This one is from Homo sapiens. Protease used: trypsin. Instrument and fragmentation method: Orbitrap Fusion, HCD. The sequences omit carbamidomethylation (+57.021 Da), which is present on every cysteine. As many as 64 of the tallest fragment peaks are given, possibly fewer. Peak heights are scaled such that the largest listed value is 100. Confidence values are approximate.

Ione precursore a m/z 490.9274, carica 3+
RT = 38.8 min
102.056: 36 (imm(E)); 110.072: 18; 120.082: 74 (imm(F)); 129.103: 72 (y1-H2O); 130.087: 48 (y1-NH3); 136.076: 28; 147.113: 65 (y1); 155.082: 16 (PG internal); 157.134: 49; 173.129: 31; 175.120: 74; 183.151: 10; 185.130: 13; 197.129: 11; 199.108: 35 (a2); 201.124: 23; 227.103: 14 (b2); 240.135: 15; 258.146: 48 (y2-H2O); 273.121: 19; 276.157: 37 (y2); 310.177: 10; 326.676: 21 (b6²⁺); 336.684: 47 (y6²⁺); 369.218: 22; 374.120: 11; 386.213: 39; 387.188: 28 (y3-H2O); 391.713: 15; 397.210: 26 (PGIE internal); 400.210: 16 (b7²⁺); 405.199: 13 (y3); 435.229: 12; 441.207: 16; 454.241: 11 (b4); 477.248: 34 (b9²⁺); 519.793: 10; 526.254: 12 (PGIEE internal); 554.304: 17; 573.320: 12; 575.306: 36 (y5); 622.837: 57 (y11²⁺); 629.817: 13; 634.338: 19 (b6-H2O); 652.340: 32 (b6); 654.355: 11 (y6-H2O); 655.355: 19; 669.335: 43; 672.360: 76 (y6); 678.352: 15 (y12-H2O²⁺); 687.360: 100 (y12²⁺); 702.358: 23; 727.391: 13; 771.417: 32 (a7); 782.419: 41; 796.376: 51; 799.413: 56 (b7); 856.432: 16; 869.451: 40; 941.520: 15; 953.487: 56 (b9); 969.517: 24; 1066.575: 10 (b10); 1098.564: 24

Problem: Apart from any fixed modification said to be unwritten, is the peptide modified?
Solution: No, nothing to report.

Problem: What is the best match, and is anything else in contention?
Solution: PEARPTFPGIEEK, 99%

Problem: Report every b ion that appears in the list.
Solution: b2, b4, b6, b7, b9 and b10.